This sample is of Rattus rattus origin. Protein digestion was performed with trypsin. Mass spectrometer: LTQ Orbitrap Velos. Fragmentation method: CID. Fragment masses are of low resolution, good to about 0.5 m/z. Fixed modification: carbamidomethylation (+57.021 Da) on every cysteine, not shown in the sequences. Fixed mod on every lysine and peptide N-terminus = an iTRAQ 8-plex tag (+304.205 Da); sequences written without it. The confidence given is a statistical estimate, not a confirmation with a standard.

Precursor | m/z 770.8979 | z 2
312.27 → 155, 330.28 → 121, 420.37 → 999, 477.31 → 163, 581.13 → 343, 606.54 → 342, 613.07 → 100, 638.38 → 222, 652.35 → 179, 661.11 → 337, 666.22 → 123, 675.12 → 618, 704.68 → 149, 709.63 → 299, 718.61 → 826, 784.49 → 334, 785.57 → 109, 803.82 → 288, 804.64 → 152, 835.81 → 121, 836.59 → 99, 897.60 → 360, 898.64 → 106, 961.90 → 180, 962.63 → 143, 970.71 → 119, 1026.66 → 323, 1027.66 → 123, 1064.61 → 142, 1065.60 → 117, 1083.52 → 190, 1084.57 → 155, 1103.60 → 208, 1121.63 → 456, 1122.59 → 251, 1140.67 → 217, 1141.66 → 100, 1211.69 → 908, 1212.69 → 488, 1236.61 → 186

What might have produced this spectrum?
DGPPLLENAHSS (secure, 99%)

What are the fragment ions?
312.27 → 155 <y3-H2O+>, 330.28 → 121 <y3+>, 420.37 → 999 <b1+>, 477.31 → 163 <b2+>, 581.13 → 343 <n/a>, 606.54 → 342 <n/a>, 613.07 → 100 <n/a>, 638.38 → 222 <n/a>, 652.35 → 179 <n/a>, 661.11 → 337 <n/a>, 666.22 → 123 <n/a>, 675.12 → 618 <b10++>, 704.68 → 149 <n/a>, 709.63 → 299 <n/a>, 718.61 → 826 <b11++>, 784.49 → 334 <b5+>, 785.57 → 109 <b5+ M+1>, 803.82 → 288 <n/a>, 804.64 → 152 <n/a>, 835.81 → 121 <n/a>, 836.59 → 99 <n/a>, 897.60 → 360 <b6+>, 898.64 → 106 <b6+ M+1>, 961.90 → 180 <n/a>, 962.63 → 143 <n/a>, 970.71 → 119 <n/a>, 1026.66 → 323 <b7+>, 1027.66 → 123 <b7+ M+1>, 1064.61 → 142 <y10+>, 1065.60 → 117 <y10+ M+1>, 1083.52 → 190 <n/a>, 1084.57 → 155 <n/a>, 1103.60 → 208 <y11-H2O+>, 1121.63 → 456 <y11+>, 1122.59 → 251 <y11+ M+1>, 1140.67 → 217 <b8+>, 1141.66 → 100 <b8+ M+1>, 1211.69 → 908 <b9+>, 1212.69 → 488 <b9+ M+1>, 1236.61 → 186 <n/a>

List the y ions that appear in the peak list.
y3, y10 and y11.

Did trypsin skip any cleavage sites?
None were missed.